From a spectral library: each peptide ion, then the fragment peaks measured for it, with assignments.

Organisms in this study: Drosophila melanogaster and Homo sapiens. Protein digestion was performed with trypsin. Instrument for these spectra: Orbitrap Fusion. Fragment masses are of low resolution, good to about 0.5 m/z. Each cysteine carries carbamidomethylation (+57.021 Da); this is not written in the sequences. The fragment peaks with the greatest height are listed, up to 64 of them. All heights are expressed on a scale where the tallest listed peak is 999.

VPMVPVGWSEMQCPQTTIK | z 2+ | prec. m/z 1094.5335
129.15  54 (y1-H2O)
147.09  72 (y1)
169.08  225 (a2)
197.10  351 (b2)
201.09  99
228.30  55
229.07  313
230.09  41
254.11  59
260.11  69 (y2)
300.11  82 (a3)
310.12  142 (b3-H2O)
327.37  92
328.14  999 (b3)
329.13  205
330.03  43
361.14  118 (y3)
392.19  41
399.22  481 (a4)
400.18  134
410.24  46
412.15  99
418.20  42
425.21  54
426.57  49
427.20  539 (b4)
428.16  208 (b4 M+1)
429.22  68
440.17  88
462.30  64 (y4)
473.09  46
524.19  62 (b5)
525.15  42
602.20  44
623.21  67 (b6)
680.21  53 (b7)
687.33  316 (y6)
688.29  93 (y6 M+1)
729.34  108
730.25  54
767.35  41
787.27  52
847.31  129 (y7)
848.31  76
872.45  48 (y15-H2O 2+)
873.43  59
881.55  576 (y15 2+)
882.37  216
915.30  47
928.39  44
931.04  104 (y16 2+)
931.98  82
958.36  43 (y8-NH3)
967.98  48
975.37  95 (y8)
976.32  64 (y8 M+1)
1045.67  120
1072.61  51
1075.28  55
1106.38  75 (y9)
1107.32  52 (y9 M+1)
1322.43  42 (y11)
1761.64  65 (y15)
1762.70  162
P(correct): 99%

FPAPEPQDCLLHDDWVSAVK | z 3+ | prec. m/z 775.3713
120.07  368 (imm. F)
129.07  505 (y1-H2O)
130.06  402
136.08  706
141.10  176
147.08  479 (y1)
157.05  304
159.04  302 (imm. W)
169.09  261
186.09  193
187.10  226
199.10  259
203.15  190
204.15  725
217.07  343 (a2)
227.09  329 (b2-H2O)
245.11  475 (b2)
270.07  173
288.10  620 (a3)
298.14  478 (b3-H2O)
299.12  162
316.11  661 (b3)
317.14  681 (y3)
528.93  151 (y9 2+)
535.92  273
543.20  838
544.22  434
617.39  749
618.22  188
653.84  144
670.15  198
690.24  462
691.23  431
692.18  148
703.94  143
710.59  229
725.97  143
765.97  999
766.84  468
769.83  188
827.37  513
828.34  325
831.17  160
841.20  190
843.29  164 (y14 2+)
844.38  240
859.24  191
877.20  157
891.87  912 (y15 2+)
892.91  166
911.42  143 (b15 2+)
919.32  171 (y8)
988.35  156
989.38  154
1004.95  486
1006.04  273
1007.26  196
1040.06  148 (b18 2+)
1041.07  164
1056.39  142 (y9)
1070.40  382
1071.39  273
1233.51  176
1234.48  192
P(correct): 99%